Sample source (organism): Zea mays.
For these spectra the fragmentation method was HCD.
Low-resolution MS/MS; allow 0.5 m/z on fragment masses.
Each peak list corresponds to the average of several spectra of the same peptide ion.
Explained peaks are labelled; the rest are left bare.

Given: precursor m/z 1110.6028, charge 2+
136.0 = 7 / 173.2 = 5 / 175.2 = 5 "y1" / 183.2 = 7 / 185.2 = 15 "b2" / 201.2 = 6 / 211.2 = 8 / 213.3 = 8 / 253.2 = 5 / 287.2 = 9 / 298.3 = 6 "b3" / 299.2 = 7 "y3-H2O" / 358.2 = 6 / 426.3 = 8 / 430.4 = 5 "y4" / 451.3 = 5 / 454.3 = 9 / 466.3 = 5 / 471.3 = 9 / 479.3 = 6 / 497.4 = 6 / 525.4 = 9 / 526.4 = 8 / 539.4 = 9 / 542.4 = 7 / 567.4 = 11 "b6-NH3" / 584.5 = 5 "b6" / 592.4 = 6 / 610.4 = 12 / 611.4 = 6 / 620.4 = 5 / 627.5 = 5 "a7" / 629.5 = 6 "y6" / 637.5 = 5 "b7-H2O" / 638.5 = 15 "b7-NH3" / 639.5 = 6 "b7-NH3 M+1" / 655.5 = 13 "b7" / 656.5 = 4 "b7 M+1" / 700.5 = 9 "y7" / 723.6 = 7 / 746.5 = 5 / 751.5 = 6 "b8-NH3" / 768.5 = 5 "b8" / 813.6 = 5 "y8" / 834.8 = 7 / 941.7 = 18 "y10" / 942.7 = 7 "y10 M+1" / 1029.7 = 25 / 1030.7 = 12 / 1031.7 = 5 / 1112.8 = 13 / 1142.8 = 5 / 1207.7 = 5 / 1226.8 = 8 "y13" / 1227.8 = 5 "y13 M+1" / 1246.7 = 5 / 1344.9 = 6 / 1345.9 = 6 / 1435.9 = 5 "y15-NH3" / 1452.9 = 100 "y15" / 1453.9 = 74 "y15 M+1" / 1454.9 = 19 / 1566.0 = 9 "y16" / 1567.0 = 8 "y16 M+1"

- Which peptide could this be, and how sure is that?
  LALGDNALPEDGIGAIAAQLAAR (prob. 99%)

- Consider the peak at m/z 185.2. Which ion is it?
  m/z: 185.2 | Ion: b2 | Description: the first 2 residues (LA), charge 1+

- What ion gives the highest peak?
  The signal at m/z 1452.9 corresponds to y15, namely the last 15 residues (PEDGIGAIAAQLAAR), charge 1+.

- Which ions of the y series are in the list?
  y1, y4, y6, y7, y8, y10, y13, y15 and y16.